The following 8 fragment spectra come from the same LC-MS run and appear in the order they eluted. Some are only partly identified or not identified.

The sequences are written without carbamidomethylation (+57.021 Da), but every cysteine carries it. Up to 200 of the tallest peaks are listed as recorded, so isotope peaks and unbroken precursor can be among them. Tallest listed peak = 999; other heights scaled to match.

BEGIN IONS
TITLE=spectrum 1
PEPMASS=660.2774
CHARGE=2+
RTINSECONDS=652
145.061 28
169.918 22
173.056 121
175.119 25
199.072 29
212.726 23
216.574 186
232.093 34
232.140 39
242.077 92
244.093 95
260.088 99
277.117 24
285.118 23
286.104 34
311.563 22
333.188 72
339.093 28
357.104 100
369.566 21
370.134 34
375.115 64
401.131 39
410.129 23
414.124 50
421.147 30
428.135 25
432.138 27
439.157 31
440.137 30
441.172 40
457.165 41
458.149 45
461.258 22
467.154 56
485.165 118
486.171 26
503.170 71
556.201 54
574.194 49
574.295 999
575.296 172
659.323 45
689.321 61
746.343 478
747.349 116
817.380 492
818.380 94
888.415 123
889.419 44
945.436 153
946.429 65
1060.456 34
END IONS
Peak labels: 145.061 a2, 173.056 b2, 175.119 y1, 232.093 a3, 232.140 y2, 242.077 b3-H2O, 244.093 internal DGA, 260.088 b3, 286.104 internal GDP[+15.9949], 333.188 y3, 357.104 b4-H2O, 375.115 b4, 414.124 b5-H2O, 432.138 b5, 485.165 b6-H2O, 486.171 b6-H2O iso1, 503.170 b6, 556.201 b7-H2O, 574.295 y6, 575.296 y6 iso1, 689.321 y7, 746.343 y8, 747.349 y8 iso1, 817.380 y9, 818.380 y9 iso1, 888.415 y10, 889.419 y10 iso1, 945.436 y11, 1060.456 y12
Possible sequences:
1. DGSDGAAGDP[+15.9949]GATGR [0.70]

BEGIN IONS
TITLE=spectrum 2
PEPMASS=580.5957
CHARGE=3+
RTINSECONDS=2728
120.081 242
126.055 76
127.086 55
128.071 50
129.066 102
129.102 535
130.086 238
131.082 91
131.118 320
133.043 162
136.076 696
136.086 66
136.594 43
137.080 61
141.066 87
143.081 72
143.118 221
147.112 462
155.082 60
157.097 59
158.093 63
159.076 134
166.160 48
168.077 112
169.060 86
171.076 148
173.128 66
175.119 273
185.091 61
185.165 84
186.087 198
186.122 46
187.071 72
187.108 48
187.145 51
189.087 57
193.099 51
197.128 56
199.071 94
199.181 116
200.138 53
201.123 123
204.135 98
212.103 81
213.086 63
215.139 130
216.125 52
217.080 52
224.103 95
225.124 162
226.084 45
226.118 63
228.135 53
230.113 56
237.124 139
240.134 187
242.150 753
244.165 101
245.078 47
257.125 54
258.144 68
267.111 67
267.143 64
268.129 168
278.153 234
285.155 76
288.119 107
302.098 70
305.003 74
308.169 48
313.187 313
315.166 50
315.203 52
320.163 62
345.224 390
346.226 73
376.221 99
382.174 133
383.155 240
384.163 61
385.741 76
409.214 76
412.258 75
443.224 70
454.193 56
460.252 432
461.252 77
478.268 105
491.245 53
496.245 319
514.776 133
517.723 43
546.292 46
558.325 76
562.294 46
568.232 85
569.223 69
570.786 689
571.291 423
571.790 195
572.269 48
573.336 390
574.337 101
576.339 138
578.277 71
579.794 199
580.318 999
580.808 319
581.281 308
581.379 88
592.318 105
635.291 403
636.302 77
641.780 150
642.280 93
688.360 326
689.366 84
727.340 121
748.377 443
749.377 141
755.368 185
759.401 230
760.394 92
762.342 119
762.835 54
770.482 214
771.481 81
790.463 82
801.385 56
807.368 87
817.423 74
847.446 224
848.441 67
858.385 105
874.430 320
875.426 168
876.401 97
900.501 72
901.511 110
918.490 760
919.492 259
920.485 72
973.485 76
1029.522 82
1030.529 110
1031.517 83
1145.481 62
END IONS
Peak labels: 129.102 y1-H2O, 130.086 y1-NH3, 133.043 immonium C(cam), 136.076 immonium Y, 137.080 immonium Y iso1, 147.112 y1, 189.087 a2, 199.071 b2-H2O, 217.080 b2, 278.153 y2, 288.119 b3, 460.252 y4-H2O, 461.252 y4-H2O iso1, 478.268 y4, 592.318 y5, 641.780 y10^2+, 642.280 y10^2+ iso1, 755.368 y6, 762.342 y13^2+, 807.368 b8-H2O, 1145.481 y9
Possible sequences:
1. ESAGIHETCYNSIMK [0.99]

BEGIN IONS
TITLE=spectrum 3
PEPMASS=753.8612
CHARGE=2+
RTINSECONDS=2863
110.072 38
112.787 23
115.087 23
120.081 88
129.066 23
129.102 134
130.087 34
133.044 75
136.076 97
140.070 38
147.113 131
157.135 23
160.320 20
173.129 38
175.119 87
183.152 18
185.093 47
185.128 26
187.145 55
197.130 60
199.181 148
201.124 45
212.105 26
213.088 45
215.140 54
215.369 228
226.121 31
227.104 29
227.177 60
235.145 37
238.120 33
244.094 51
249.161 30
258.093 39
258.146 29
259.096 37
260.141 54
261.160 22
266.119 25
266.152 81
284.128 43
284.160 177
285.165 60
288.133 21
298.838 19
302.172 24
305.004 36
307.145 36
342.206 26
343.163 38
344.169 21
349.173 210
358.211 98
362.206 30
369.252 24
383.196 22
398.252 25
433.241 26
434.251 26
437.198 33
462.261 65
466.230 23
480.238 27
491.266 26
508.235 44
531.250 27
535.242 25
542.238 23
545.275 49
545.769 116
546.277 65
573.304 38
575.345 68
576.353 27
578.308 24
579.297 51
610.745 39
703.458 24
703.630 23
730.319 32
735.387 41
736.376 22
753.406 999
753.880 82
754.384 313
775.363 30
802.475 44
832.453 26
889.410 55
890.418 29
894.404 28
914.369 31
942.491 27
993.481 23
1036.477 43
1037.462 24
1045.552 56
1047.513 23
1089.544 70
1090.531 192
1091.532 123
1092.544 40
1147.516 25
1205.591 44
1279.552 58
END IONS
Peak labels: 120.081 immonium F, 129.102 y1-H2O, 130.087 y1-NH3, 147.113 y1, 199.181 a2, 227.177 b2, 261.160 y2, 342.206 b3, 358.211 y3, 573.304 y5, 775.363 y7, 889.410 y8, 890.418 y8 iso1, 1036.477 y9, 1147.516 y10-NH3, 1279.552 y11
Possible sequences:
1. ILDQFNSDTNPNK picked at isotope +1 [0.75]
2. ILDQ[+0.9840]FNSDTNPNK [0.10]

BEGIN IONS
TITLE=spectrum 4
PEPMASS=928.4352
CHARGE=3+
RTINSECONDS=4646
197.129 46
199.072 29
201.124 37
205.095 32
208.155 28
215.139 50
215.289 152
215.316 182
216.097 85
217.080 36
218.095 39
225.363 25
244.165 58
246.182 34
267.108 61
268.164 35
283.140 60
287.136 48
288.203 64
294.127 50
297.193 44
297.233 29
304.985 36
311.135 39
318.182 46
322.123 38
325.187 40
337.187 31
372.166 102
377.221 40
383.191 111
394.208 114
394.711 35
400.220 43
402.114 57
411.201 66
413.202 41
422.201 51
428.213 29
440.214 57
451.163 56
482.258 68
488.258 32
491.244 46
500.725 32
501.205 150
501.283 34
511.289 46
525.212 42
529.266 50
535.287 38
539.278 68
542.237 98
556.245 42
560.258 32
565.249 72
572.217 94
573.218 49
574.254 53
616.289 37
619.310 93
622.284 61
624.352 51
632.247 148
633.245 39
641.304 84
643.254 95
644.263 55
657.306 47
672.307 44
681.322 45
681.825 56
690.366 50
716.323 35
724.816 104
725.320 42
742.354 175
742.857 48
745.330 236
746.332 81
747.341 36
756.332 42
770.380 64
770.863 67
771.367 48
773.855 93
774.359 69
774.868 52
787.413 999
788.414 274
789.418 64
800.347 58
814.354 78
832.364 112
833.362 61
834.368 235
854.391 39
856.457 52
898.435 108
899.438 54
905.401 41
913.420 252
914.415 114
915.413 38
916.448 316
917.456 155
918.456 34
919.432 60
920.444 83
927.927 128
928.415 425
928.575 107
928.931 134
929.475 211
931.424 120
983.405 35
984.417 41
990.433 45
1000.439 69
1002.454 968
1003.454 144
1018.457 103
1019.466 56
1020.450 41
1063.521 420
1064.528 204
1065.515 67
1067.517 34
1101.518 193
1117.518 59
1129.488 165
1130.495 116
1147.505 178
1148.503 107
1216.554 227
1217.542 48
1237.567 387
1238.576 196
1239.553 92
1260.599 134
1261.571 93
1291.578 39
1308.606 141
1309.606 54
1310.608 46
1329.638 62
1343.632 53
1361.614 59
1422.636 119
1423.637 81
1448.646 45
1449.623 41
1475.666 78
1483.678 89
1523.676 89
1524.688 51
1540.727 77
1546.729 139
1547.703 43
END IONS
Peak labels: 246.182 y2, 283.140 internal PAN, 372.166 b3, 377.221 y3, 394.208 y7^2+, 394.711 y7^2+ iso1, 488.258 y4-NH3, 501.205 b4, 542.237 internal PANQM, 619.310 y5, 641.304 internal PANQMV, 690.366 y6, 742.354 b6, 770.380 y7-NH3, 787.413 y7, 788.414 y7 iso1, 789.418 y7 iso2, 898.435 y8-H2O, 899.438 y8-H2O iso1, 916.448 y8, 917.456 y8 iso1, 918.456 y8 iso2, 1063.521 y9, 1064.528 y9 iso1
Possible sequences:
1. AYHEQLSVSEITNSCFEPANQMVK picked at isotope +1 [0.90]

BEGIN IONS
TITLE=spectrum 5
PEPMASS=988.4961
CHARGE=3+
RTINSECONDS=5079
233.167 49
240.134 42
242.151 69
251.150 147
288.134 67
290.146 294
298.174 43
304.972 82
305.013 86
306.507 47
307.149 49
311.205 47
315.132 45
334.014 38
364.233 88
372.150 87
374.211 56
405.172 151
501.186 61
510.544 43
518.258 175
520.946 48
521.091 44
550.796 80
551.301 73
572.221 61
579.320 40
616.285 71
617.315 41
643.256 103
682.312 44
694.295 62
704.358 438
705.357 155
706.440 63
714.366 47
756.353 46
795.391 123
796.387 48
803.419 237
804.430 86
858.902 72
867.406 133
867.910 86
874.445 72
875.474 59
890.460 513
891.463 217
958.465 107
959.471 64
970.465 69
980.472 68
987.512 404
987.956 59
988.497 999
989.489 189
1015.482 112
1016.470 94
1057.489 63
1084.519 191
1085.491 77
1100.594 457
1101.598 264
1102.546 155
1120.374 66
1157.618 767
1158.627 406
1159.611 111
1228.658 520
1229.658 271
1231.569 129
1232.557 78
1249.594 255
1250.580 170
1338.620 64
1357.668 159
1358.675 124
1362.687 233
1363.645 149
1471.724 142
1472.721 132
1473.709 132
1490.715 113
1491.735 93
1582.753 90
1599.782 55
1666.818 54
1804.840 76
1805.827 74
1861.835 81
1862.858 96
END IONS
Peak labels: 242.151 internal LQ, 251.150 b2, 290.146 y2, 298.174 internal PLS, 364.233 b3, 372.150 internal QNE, 405.172 y3, 518.258 y4, 550.796 y10^2+, 551.301 y10^2+ iso1, 579.320 b5, 616.285 b11-H2O^2+, 617.315 y5, 704.358 y6, 705.357 y6 iso1, 795.391 b7, 796.387 b7 iso1, 803.419 y7, 858.902 b15-NH3^2+, 867.406 b15^2+, 867.910 b15^2+ iso1, 890.460 y8, 891.463 y8 iso1, 958.465 b8, 959.471 b8 iso1, 1015.482 b9, 1084.519 b10-H2O, 1085.491 b10-NH3, 1100.594 y10, 1101.598 y10 iso1, 1157.618 y11, 1158.627 y11 iso1, 1228.658 y12, 1229.658 y12 iso1, 1231.569 b11-H2O, 1232.557 b11-NH3, 1249.594 b11, 1357.668 y13, 1358.675 y13 iso1, 1362.687 b12, 1471.724 y14, 1472.721 y14 iso1, 1490.715 b13, 1582.753 y15-NH3, 1599.782 y15, 1804.840 b16, 1861.835 b17
Possible sequences:
1. LHLQSTDYGSFLQNEAGPLSVSVIDDR picked at isotope +2 [0.99]

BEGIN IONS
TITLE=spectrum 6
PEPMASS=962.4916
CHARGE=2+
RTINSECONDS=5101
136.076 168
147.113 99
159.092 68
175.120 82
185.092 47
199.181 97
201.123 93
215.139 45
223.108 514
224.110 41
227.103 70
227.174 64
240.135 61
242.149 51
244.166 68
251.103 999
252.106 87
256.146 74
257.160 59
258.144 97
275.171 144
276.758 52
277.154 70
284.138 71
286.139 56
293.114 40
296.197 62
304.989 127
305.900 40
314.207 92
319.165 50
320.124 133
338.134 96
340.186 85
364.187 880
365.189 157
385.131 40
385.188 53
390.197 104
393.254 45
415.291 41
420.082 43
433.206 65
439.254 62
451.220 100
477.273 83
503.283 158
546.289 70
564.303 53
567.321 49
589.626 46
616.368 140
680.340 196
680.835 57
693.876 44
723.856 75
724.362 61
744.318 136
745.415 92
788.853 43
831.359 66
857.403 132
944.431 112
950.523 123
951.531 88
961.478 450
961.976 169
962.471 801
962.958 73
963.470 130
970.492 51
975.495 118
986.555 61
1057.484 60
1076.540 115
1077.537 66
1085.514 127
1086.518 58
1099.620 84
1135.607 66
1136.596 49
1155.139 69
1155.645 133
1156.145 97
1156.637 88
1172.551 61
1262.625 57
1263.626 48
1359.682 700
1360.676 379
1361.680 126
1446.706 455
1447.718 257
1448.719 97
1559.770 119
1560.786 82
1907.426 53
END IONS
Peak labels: 136.076 immonium Y, 147.113 y1, 159.092 immonium W, 185.092 internal SP, 199.181 internal LI-CO, 201.123 internal IS, 223.108 a2, 224.110 a2 iso1, 227.174 internal LI, 251.103 b2, 252.106 b2 iso1, 256.146 internal PW-CO, 257.160 y2-H2O, 258.144 y2-NH3, 275.171 y2, 277.154 internal YL, 284.138 internal PW, 296.197 internal LIS-H2O, 314.207 internal LIS, 364.187 b3, 365.189 b3 iso1, 385.188 internal PWT, 390.197 y3, 477.273 b4, 503.283 y4, 546.289 b5-H2O, 564.303 b5, 616.368 y5, 680.340 y11^2+, 723.856 y12^2+, 724.362 y12^2+ iso1, 744.318 internal PWTTEE, 745.415 y6, 975.495 y8, 1076.540 y9, 1077.537 y9 iso1, 1262.625 y10, 1263.626 y10 iso1, 1359.682 y11, 1360.676 y11 iso1, 1361.680 y11 iso2, 1446.706 y12, 1447.718 y12 iso1, 1448.719 y12 iso2, 1559.770 y13, 1560.786 y13 iso1
Possible sequences:
1. SYLISPWTTEEILDQK picked at isotope +1 [0.99]

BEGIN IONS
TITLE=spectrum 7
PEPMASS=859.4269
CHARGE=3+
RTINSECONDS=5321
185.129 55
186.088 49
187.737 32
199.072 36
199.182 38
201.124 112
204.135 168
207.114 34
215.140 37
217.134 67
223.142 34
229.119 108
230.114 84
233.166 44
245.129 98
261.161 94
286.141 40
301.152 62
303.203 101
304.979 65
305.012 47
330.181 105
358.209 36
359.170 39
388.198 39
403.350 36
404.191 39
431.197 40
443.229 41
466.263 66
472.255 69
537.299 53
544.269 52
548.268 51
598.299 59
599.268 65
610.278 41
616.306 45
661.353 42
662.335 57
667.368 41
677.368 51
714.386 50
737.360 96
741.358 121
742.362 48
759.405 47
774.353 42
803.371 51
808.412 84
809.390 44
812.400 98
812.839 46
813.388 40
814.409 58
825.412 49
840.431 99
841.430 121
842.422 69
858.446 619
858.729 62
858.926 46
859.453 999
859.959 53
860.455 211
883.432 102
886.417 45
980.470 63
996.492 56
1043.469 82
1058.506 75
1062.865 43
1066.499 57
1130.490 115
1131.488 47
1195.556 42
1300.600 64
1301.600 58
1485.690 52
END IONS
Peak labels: 201.124 b2, 204.135 y2, 230.114 internal ATG, 286.141 internal DVA, 303.203 y3, 330.181 b3-H2O, 466.263 y4, 537.299 y5, 544.269 b5-H2O, 661.353 b6, 714.386 b7-H2O, 883.432 y9, 1043.469 y10, 1130.490 y11, 1131.488 y11 iso1, 1300.600 y13, 1301.600 y13 iso1, 1485.690 y15
Possible sequences:
1. LSFVDVATGSLGQGLSCSAGMAYVGK picked at isotope +1 [0.90]

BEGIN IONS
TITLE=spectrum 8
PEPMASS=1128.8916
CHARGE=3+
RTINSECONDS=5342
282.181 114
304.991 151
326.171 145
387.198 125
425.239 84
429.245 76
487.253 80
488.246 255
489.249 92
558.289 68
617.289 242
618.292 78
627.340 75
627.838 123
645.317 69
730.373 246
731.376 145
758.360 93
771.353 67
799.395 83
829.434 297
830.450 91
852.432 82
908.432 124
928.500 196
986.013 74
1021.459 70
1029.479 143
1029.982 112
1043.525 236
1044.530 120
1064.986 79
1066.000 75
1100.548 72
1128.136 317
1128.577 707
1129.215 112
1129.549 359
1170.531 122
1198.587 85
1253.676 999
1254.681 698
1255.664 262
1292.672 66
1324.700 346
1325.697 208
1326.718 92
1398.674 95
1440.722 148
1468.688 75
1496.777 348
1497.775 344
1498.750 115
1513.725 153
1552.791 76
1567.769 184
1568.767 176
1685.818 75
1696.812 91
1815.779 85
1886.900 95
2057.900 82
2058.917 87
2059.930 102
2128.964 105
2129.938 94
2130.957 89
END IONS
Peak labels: 282.181 b3, 326.171 internal PLD, 387.198 y3, 425.239 internal PLDV, 429.245 b4, 487.253 internal PLFE, 488.246 y4, 489.249 y4 iso1, 558.289 b5, 617.289 y5, 618.292 y5 iso1, 627.340 y11^2+, 627.838 y11^2+ iso1, 645.317 b6, 730.373 y6, 731.376 y6 iso1, 829.434 y7, 928.500 y8, 1029.479 b20^2+, 1029.982 b20^2+ iso1, 1043.525 y9, 1044.530 y9 iso1, 1064.986 b21^2+, 1198.587 b11, 1253.676 y11, 1254.681 y11 iso1, 1324.700 y12, 1325.697 y12 iso1, 1398.674 b13, 1468.688 y28-NH3^2+, 1496.777 y14, 1497.775 y14 iso1, 1513.725 b14, 1567.769 y15, 1568.767 y15 iso1, 1685.818 b16, 1696.812 y16, 2057.900 b20, 2058.917 b20 iso1, 2059.930 b20 iso2, 2128.964 b21
Possible sequences:
1. APLFESAPTHFTVDTAEAGDAPLDVVIETPDR picked at isotope +3 [0.99]

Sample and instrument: enzyme=trypsin. Fragmentation: HCD; instrument: Q Exactive HF-X.